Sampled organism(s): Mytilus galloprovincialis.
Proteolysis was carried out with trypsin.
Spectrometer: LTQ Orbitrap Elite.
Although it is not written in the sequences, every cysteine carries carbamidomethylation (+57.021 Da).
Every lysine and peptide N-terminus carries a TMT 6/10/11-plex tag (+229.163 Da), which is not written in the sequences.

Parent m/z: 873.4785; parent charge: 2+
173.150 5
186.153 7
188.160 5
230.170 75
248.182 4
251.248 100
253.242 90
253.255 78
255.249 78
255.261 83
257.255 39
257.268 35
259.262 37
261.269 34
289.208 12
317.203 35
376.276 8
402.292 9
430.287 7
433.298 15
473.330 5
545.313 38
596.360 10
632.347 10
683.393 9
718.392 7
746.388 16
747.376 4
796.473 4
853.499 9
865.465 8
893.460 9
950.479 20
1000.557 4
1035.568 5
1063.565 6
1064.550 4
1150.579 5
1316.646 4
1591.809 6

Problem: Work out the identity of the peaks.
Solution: cleaved tag 230.17; a1 289.21; b1 317.20; y1 376.28; a2 402.29; b2 430.29; y2 433.30; b3 545.31; y3 596.36; b4 632.35; y4 683.39; a5 718.39; b5 746.39; y5 796.47; y6 853.50; a6 865.47; b6 893.46; b7 950.48; a8 1035.57; b8 1063.57

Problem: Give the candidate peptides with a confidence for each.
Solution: SIN[Deamidated]SNFGLSYGK
Confidence: 0.99

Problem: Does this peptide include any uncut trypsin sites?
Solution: None present.

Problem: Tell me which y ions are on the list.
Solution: y1, y2, y3, y4, y5 and y6.

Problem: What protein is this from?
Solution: Vitellinogen open beta-sheet domain-containing protein (MGAL_10B011716, A0A8B6HL13), residues 657 to 668; number of other genes with the same peptide: 1.

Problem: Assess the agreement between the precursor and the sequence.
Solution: Expected m/z 873.4773; deviation +1.3 ppm.